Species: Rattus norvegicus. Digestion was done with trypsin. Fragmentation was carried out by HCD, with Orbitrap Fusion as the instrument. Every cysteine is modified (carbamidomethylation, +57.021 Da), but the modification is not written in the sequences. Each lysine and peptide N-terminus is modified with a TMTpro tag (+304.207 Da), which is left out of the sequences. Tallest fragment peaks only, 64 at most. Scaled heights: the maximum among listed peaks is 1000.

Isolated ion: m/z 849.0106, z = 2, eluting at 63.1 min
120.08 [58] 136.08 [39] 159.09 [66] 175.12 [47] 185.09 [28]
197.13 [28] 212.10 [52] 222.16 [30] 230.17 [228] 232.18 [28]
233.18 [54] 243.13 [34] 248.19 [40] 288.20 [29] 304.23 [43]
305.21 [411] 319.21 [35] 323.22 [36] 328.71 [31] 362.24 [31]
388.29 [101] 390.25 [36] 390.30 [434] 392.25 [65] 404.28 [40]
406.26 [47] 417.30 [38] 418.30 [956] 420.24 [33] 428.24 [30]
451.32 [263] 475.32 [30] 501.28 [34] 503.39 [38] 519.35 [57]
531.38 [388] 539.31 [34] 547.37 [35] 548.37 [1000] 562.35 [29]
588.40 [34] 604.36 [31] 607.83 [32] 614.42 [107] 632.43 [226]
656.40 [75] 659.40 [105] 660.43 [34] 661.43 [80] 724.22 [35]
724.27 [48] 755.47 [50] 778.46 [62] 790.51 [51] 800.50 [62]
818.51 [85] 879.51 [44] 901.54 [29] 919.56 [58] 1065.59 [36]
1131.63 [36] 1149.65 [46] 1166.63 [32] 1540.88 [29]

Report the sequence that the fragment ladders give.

Precursor m/z = 849.0106, charge = 2+, neutral mass = 1696.007 Da.

y fragments, read from the C-terminus, starting with one water and one proton (19.018):
y1 451.32: +432.30 = K(+304.21)
y2 548.37: +97.05 = P
y4 778.46: +230.09 = maybe E + T, or M + V; order not shown
y5 879.51: +101.05 = T
y6 1065.59: +186.08 = W
y7 1166.63: +101.04 = T
End of the y ladder to MH+: 530.38 = a mass that would fit L/I + L/I, after taking off the terminal +304.21

Stepping through the b ions from the N-terminus, beginning from a proton (1.007):
b1 418.30: +417.29 = L/I with the terminal +304.21
b2 531.38: +113.08 = L/I
b3 632.43: +101.05 = T
b4 818.51: +186.08 = W
b5 919.56: +101.05 = T
b7 1149.65: +230.09 = maybe E + T, or M + V; order not shown
What is left from the last b ion to MH+ less water: 529.35 = maybe K(+304.21) + P; order not shown

Combined: LLTWT<gap 230.09>PK. These steps give only the mass of each gap. Any L could be I.

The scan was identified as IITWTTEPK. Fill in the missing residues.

230.09: TE, 230.090 by calculation
Whole peptide: calculated 1696.006 Da, measured 1696.007.

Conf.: 99%
Interpreted peaks: 451.32 -> y1 | 548.37 -> y2 | 778.46 -> y4 | 879.51 -> y5 | 1065.59 -> y6 | 1166.63 -> y7 | 418.30 -> b1 | 531.38 -> b2 | 632.43 -> b3 | 818.51 -> b4 | 919.56 -> b5 | 1149.65 -> b7 | 659.40 -> y3-18 | 614.42 -> b3-18 | 800.50 -> b4-18 | 901.54 -> b5-18 | 1131.63 -> b7-18 | 390.30 -> a1 | 503.39 -> a2 | 790.51 -> a4 | 159.09 -> imm. W | 305.21 -> cleaved tag